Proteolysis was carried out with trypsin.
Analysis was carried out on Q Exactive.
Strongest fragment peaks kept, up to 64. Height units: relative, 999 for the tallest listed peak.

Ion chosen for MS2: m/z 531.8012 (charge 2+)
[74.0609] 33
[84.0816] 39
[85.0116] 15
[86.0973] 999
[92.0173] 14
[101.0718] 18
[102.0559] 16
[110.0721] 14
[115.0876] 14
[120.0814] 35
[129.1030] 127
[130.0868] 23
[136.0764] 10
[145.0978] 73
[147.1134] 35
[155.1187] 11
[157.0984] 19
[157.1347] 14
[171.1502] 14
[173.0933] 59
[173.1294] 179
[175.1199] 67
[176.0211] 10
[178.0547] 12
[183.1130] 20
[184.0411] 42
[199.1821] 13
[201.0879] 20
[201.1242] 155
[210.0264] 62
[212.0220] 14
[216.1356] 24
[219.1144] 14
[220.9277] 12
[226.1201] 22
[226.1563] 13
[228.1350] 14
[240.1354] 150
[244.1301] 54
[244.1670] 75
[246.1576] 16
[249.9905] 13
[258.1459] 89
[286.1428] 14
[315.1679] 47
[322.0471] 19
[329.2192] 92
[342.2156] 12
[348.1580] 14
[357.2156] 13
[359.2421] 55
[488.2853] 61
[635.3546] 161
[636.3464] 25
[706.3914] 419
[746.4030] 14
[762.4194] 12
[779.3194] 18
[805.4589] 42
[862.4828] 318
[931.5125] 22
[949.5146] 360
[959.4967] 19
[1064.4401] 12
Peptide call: ISGVAFELAR
Match confidence: near certain, 99%
PTMs: none
Molecular formula: C48H79N13O14
Calculated mass: 1061.5869 Da
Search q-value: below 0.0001
Observed mass: 1061.588 Da
Annotated peaks:
  86.0973 immonium L/I
  102.0559 immonium E
  120.0814 immonium F
  129.1030 internal GV-CO
  157.0984 internal GV
  173.1294 a2
  175.1199 y1
  183.1130 b2-H2O
  201.1242 b2
  219.1144 internal AF
  226.1201 internal SGV-H2O
  228.1350 internal GVA
  240.1354 b3-H2O
  244.1301 internal SGV
  246.1576 y2
  258.1459 b3
  315.1679 internal SGVA
  329.2192 a4
  342.2156 y3-NH3
  348.1580 internal AFE
  357.2156 b4
  359.2421 y3
  488.2853 y4
  635.3546 y5
  706.3914 y6
  805.4589 y7
  862.4828 y8
  931.5125 y9-H2O
  949.5146 y9